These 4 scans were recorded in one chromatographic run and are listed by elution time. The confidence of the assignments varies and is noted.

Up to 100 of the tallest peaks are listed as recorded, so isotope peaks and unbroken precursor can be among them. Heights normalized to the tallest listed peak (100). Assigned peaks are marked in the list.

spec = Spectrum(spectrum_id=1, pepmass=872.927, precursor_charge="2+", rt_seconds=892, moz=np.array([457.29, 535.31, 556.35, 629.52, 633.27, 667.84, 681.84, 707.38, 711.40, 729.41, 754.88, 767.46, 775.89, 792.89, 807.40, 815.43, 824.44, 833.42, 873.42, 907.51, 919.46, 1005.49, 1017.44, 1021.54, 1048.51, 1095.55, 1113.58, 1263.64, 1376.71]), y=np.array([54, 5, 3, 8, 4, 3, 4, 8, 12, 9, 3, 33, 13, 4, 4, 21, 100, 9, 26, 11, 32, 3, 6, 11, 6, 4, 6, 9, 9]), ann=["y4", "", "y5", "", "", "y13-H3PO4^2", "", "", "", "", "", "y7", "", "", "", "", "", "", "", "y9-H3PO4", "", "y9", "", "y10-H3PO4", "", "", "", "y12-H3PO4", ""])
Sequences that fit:
1. VVNANQNAS(ph)PNVPGKR | 90%
Calculated mass: 1743.8417 Da | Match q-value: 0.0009 | Protein match: MAX gene-associated protein (MGA, Q8IWI9) | Taxon: Homo sapiens | Neutral mass: 1743.839 Da

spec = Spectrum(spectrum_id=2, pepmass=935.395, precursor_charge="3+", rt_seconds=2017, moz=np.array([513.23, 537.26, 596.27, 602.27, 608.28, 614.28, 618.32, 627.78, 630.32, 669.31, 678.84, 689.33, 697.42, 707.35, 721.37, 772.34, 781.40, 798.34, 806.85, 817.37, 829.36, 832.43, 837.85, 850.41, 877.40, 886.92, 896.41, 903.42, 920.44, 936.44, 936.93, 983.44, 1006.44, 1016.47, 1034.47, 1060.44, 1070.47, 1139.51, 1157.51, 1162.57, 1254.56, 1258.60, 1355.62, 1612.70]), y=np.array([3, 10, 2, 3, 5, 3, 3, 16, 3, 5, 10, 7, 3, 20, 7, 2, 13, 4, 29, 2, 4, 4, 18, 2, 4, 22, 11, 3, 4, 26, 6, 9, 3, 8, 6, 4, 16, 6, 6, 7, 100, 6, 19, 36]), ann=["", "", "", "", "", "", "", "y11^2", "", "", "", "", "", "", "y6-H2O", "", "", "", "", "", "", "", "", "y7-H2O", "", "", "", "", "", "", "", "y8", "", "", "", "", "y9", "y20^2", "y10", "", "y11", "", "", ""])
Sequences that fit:
1. C(cam)NT(ph)AAPM(ox)WLNGTHPSSDEGIVS(ph)RK | 55%
Neutral mass: 2803.163 Da

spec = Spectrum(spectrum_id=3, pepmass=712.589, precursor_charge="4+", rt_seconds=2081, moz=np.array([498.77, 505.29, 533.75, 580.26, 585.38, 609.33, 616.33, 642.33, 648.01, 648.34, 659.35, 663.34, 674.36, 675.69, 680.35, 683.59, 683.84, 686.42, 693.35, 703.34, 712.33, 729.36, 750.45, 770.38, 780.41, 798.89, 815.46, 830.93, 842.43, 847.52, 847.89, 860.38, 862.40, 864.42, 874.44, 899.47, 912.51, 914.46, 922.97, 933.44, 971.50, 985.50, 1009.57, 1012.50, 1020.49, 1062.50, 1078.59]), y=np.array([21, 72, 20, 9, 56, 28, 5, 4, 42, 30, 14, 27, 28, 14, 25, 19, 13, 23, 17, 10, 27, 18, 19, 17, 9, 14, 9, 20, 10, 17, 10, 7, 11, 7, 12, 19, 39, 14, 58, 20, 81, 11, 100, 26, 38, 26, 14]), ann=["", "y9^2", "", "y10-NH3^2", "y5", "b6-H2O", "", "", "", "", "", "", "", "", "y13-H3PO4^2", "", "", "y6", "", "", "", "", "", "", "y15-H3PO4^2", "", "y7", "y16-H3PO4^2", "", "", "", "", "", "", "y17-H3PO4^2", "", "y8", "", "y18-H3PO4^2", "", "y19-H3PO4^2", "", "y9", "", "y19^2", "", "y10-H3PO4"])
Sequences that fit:
1. QDVVGKT(ph)PPSTTVGSHS(ph)PPETPVLTR | 70%
2. QDVVGKT(ph)PPSTTVGS(ph)HSPPETPVLTR | 15%
Too few site-determining ions to place the modification firmly.
Neutral mass: 2846.327 Da

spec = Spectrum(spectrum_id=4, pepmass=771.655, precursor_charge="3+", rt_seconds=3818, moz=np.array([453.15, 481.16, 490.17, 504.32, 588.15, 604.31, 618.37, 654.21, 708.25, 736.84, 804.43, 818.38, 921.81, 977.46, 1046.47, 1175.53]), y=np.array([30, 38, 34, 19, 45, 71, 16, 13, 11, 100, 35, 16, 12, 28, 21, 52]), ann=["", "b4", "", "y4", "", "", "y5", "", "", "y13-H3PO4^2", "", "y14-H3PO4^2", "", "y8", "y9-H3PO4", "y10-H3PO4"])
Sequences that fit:
1. DSDYVYPSLES(ph)DEDNPIFK | 75%
2. DSDYVYPS(ph)LESDEDNPIFK | 10%
Too few site-determining ions to place the modification firmly.
Protein match: Lysine-specific demethylase PHF2 (PHF2, O75151) | Taxon: Homo sapiens | Neutral mass: 2311.943 Da

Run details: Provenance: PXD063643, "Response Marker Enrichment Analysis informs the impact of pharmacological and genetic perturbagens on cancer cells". The sample analysed here came from Homo sapiens. This study builds and validates an enrichment method, Response Marker Enrichment Analysis, for inferring the effects of drugs on cancer cells from proteomics data. In this phosphoproteomics set, three acute myeloid leukaemia cell lines (P31/FUJ, MV4-11, HL-60) were treated with cytarabine for 2, 6 or 24 hours or left as controls, in triplicate, to build compound activity marker signatures. Sample conditions: strain: P31/FUJ; material: acute myeloid leukaemia cell line cells; health: acute myeloid leukaemia; extract: phosphopeptide enrichment (TiO2). The proteins underwent trypsin digestion. Instrument: Q Exactive.